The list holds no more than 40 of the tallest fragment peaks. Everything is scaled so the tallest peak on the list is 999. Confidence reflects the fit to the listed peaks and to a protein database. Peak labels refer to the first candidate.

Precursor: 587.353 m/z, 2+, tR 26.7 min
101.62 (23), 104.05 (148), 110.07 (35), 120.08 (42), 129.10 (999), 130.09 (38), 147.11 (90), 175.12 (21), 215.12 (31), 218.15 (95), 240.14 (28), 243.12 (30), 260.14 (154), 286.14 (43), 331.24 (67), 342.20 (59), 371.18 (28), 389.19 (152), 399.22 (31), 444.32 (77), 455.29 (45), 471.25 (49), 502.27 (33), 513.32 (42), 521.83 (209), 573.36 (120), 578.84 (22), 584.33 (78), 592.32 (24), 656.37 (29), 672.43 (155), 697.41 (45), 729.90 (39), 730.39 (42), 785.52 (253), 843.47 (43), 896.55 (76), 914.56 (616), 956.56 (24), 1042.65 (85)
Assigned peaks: 147.11 y1 +K | 218.15 y2 +A | 331.24 y3 +L | 444.32 y4 +L | 573.36 y5 +E | 672.43 y6 +V | 785.52 y7 +L | 914.56 y8 +E | 1042.65 y9 +K | 521.83 y9^2 | 260.14 b2 +MK | 389.19 b3 +E | 502.27 b4 +L | 843.47 b7 +VEL | 956.56 b8 +L | 129.10 y1-H2O | 130.09 y1-NH3 | 896.55 y8-H2O | 513.32 y9-NH3^2 | 243.12 b2-NH3 | 371.18 b3-H2O | 578.84 precursor-NH3^2 | 342.20 ELV internal | 455.29 LVEL internal | 471.25 ELVE internal | 104.05 imm(M)
Candidate sequences:
#1 MKELVELLAK, probability 99%
Cleavages seen: 9 of 9
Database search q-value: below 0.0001
Source protein: RNA-binding protein KhpA (khpA, A0A8S0WQL9)
Order not shown by the fragments: none

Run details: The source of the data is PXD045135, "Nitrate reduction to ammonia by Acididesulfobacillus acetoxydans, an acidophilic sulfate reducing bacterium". Sample origin: Acididesulfobacillus acetoxydans. The sample was digested using trypsin. Instrument and fragmentation method: Orbitrap Exploris 480, HCD.